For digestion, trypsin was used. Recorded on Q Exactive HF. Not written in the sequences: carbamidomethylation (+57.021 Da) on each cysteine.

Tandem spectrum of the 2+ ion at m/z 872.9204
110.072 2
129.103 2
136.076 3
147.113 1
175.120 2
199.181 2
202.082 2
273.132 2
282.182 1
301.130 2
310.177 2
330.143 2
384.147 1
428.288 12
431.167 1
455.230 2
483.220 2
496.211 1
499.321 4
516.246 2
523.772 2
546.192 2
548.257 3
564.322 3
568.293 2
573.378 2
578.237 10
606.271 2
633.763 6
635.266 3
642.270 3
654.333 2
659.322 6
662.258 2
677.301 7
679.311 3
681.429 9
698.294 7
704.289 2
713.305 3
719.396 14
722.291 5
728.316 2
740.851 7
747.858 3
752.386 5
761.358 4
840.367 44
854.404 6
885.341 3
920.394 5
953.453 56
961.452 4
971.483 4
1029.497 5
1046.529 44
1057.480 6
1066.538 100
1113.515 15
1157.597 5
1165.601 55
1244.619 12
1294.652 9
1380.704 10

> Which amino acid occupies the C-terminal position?
R (arginine).

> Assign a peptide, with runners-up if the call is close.
  YSNSQVIIYVGCGER (99%)

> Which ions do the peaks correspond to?
y1 +R at 175.120, y5 at 578.237, y6 +V at 677.301, y7 +Y at 840.367, y8 +I at 953.453, y9 +I at 1066.538, y10 +V at 1165.601, y12 +SQ at 1380.704, y13++ +N at 747.858, b6 at 679.311, internal-SN at 202.082, internal-NSQ at 330.143, Y immonium at 136.076

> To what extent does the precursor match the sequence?
m/z calculated: 872.9198. Resulting error: +0.7 ppm.